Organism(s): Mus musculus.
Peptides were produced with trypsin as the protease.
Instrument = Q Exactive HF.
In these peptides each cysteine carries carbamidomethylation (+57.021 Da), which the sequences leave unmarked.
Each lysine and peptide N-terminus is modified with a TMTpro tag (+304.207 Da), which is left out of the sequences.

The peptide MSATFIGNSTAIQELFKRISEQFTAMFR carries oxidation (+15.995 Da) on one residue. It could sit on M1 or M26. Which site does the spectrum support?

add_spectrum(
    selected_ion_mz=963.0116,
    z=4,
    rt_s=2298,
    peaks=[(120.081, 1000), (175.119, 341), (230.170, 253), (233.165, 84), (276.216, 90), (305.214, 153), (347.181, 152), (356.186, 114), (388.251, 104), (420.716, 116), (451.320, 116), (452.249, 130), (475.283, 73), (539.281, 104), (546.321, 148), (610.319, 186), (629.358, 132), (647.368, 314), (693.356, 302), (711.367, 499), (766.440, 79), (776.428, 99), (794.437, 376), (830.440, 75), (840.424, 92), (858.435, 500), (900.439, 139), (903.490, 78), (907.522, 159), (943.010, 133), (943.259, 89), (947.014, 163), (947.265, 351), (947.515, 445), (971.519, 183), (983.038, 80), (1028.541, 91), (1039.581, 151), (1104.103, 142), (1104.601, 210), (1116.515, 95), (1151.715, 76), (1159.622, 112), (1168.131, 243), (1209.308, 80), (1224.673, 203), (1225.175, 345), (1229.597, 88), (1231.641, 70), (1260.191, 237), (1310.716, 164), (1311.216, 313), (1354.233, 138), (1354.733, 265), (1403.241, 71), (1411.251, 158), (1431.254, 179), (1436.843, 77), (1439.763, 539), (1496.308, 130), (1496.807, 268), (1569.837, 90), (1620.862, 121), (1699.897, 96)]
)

The peptide is M[+15.9949]SATFIGNSTAIQELFKRISEQFTAMFR, with the modification on M1. M1 fits b4+ at 711.367, b5+ at 858.435 and y22++ at 1439.763; the alternative, M26, fails to.

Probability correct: 98%
Peak assignments:
immonium F: 120.08
y1+: 175.12
whole tag: 305.21
b1+: 452.25
b2-CH4SO+: 475.28
b2+: 539.28
b3-CH4SO+: 546.32
b3+: 610.32
b4-CH4SO+: 647.37
y11++: 693.36
b4+: 711.37
b5-CH4SO+: 794.44
a5+: 830.44
b5-H2O+: 840.42
b5+: 858.44
y7+: 900.44
b6-CH4SO+: 907.52
prec-CH4SO++++: 947.01
prec-CH4SO++++ 13C: 947.27
prec-CH4SO++++ 13C2: 947.52
b6+: 971.52
y13++: 983.04
b7+: 1028.54
y14++: 1039.58
y15++: 1104.10
y15++ 13C: 1104.60
y9+: 1116.52
y16-NH3++: 1159.62
y16++: 1168.13
y17++: 1224.67
y17++ 13C: 1225.18
y18++: 1260.19
b18++: 1310.72
b18++ 13C: 1311.22
y20++: 1354.23
y20++ 13C: 1354.73
y21++: 1411.25
y22-NH3++: 1431.25
y22++: 1439.76
y23++: 1496.31
y23++ 13C: 1496.81
y24++: 1569.84